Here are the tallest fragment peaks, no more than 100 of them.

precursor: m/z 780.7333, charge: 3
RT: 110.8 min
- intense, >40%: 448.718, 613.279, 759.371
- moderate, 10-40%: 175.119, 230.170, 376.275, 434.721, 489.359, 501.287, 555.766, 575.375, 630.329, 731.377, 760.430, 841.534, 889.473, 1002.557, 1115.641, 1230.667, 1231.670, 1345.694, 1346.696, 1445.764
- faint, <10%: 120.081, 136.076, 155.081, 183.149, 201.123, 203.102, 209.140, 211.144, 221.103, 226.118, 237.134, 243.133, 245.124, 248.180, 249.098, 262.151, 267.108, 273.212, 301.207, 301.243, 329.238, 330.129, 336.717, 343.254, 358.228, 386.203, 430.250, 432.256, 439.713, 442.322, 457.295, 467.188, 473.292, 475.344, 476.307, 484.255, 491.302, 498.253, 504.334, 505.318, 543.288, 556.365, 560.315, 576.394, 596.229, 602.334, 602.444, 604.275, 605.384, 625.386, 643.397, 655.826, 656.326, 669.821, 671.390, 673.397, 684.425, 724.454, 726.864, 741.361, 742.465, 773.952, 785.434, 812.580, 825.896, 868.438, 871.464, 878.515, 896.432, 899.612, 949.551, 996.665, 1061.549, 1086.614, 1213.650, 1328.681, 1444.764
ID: (tmt)-AEAEEHVDDILESLQGLSR 99%
Modified residues: a TMT 6/10/11-plex tag on the N-terminus
Molecular formula: C96[13C]4H163N26[15N]O37
Calculated monoisotopic mass: 2339.1808 Da
Protein match: LMBR1 domain-containing protein 2 homolog (CG8135, Q8MRQ4)
Protein positions: 231-249
Measured neutral mass: 2339.178 Da
Fragment assignments:
| m/z | ion |
|---|---|
| 175.119 | y(1) |
| 201.123 | internal SL |
| 209.140 | internal HV-CO |
| 230.170 | whole tag |
| 237.134 | internal HV |
| 243.133 | internal LE |
| 245.124 | y(2)-NH3 |
| 249.098 | internal EH-H2O |
| 262.151 | y(2) |
| 267.108 | internal EH |
| 273.212 | a(1) |
| 301.207 | b(1) |
| 330.129 | internal EAE |
| 386.203 | internal SLQG |
| 430.250 | b(2) |
| 432.256 | y(4) |
| 439.713 | b(6)-H2O++ |
| 448.718 | b(6)++ |
| 467.188 | internal AEEH |
| 473.292 | a(3) |
| 498.253 | b(7)++ |
| 501.287 | b(3) |
| 543.288 | y(5)-NH3 |
| 555.766 | b(8)++ |
| 560.315 | y(5) |
| 602.334 | a(4) |
| 604.275 | b(9)-H2O++ |
| 613.279 | b(9)++ |
| 630.329 | b(4) |
| 669.821 | b(10)++ |
| 673.397 | y(6) |
| 731.377 | a(5) |
| 741.361 | b(5)-H2O |
| 759.371 | b(5) |
| 760.430 | y(7) |
| 868.438 | a(6) |
| 871.464 | y(8)-H2O |
| 889.473 | y(8) |
| 896.432 | b(6) |
| 1002.557 | y(9) |
| 1115.641 | y(10) |
| 1213.650 | y(11)-NH3 |
| 1230.667 | y(11) |
| 1231.670 | y(11) 13C |
| 1345.694 | y(12) |
| 1346.696 | y(12) 13C |
| 1444.764 | y(13) |
| 1445.764 | y(13) 13C |

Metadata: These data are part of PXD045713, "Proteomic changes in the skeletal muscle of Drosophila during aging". Organism: Drosophila melanogaster. Conditions of this sample: run type: fraction series; strain: w1118; material: thorax (skeletal muscle), male; mixed conditions: age 1 week and 8 weeks; fraction: 10. Cleavage enzyme: trypsin. Precursors were fragmented using HCD; instrument: Orbitrap Fusion.